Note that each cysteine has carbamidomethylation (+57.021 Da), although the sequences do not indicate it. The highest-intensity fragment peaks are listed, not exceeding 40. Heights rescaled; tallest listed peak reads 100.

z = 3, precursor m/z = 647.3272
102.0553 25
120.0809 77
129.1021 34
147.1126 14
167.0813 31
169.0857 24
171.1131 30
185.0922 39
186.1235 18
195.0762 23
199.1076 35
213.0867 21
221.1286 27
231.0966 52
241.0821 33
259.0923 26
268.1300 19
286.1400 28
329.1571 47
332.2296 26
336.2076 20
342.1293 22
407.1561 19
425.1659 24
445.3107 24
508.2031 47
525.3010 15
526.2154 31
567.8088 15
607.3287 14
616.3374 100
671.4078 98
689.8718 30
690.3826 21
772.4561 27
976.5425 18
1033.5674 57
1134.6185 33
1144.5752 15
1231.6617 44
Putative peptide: EETTTFPTGGFTPEIGKK 0.99
Mods: none | Chemical formula: C87H134N20O30 | Theoretical neutral mass: 1938.9575 Da | Precursor error: +1.2 ppm | Intensity explained: 68% | Cleavages seen: 11 of 17 | Organism: Homo sapiens | Precursor neutral mass: 1938.960 Da | Order not shown by the fragments: G10-F11, P13-E14, G16-K17
Identified fragments: 102.0553 = a1, 120.0809 = imm. F, 129.1021 = y1-H2O, 147.1126 = y1, 171.1131 = int(IG), 186.1235 = int(GK), 199.1076 = int(PT), 231.0966 = a2, 241.0821 = b2-H2O, 259.0923 = b2, 332.2296 = y3, 336.2076 = y6 2+, 342.1293 = b3-H2O, 445.3107 = y4, 525.3010 = int(PEIGK), 567.8088 = y11 2+, 607.3287 = y12-H2O 2+, 616.3374 = y12 2+, 671.4078 = y6, 689.8718 = y13 2+, 772.4561 = y7, 976.5425 = y9, 1033.5674 = y10, 1134.6185 = y11, 1231.6617 = y12

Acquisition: Origin (species): Homo sapiens. Recorded for this sample: material: ejaculated spermatozoa. Acquired with HCD fragmentation.